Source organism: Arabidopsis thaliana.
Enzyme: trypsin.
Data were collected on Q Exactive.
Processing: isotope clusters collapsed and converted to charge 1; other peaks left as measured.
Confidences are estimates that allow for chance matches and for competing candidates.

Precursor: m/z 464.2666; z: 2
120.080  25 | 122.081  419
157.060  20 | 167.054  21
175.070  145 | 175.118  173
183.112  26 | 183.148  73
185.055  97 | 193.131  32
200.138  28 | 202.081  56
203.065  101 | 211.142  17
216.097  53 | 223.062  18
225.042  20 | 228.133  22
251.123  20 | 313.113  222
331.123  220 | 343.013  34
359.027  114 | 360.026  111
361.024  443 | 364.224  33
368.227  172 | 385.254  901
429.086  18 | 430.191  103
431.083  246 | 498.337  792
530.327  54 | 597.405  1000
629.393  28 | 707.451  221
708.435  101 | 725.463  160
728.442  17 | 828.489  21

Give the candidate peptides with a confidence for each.
DSQVIPIR
ID confidence: very high

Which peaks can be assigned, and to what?
  175.070 a2
  175.118 y1
  183.148 internal-IP-CO
  185.055 b2-H2O
  200.138 internal-QV-CO
  203.065 b2
  211.142 internal-IP
  216.097 internal-SQ
  228.133 internal-QV
  313.113 b3-H2O
  331.123 b3
  368.227 y3-NH3
  385.254 y3
  430.191 b4
  498.337 y4
  597.405 y5
  708.435 y6-NH3
  725.463 y6

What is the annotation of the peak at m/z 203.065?
The ion at m/z 203.065 is b2, corresponding to the first 2 residues (DS), charge 1+.

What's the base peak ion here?
The ion y5 accounts for m/z 597.405: the last 5 residues (VIPIR), charge 1+.

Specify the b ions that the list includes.
b2, b3 and b4.